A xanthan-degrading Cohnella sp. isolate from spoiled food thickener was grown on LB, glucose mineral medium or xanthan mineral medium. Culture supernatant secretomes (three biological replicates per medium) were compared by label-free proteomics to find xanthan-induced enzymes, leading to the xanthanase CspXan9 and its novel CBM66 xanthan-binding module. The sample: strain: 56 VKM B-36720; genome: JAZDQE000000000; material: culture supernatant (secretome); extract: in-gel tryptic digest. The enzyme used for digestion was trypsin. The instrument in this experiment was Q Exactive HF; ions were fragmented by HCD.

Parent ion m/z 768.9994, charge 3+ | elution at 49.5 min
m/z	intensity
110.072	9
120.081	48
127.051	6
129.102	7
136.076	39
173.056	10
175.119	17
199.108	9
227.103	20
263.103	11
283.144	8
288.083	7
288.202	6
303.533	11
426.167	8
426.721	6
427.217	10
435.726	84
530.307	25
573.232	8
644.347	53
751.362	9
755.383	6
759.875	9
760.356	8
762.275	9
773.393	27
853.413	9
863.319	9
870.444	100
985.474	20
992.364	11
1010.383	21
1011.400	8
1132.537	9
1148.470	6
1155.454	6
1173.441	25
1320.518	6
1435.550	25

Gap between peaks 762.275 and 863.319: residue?
The residue mass of threonine (T) is 101.048, which matches the gap of 101.044.

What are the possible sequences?
GDDSSYHTFYFDPENGNAIR - 99%

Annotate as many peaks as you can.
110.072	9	H immonium
120.081	48	F immonium
127.051	6	?
129.102	7	?
136.076	39	Y immonium
173.056	10	b2+
175.119	17	y1+
199.108	9	int PE-CO
227.103	20	int PE
263.103	11	int FD
283.144	8	?
288.083	7	b3+
288.202	6	y2+
303.533	11	?
426.167	8	int YFD
426.721	6	y8-H2O++
427.217	10	y8-NH3++
435.726	84	y8++
530.307	25	y5+
573.232	8	int FYFD
644.347	53	y6+
751.362	9	?
755.383	6	y7-H2O+
759.875	9	?
760.356	8	?
762.275	9	b7+
773.393	27	y7+
853.413	9	y8-NH3+
863.319	9	b8+
870.444	100	y8+
985.474	20	y9+
992.364	11	b9-H2O+
1010.383	21	b9+
1011.400	8	?
1132.537	9	y10+
1148.470	6	?
1155.454	6	b10-H2O+
1173.441	25	b10+
1320.518	6	b11+
1435.550	25	b12+

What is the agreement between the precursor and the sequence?
The deviation from the calculated m/z of 768.9979 is +1.9 ppm.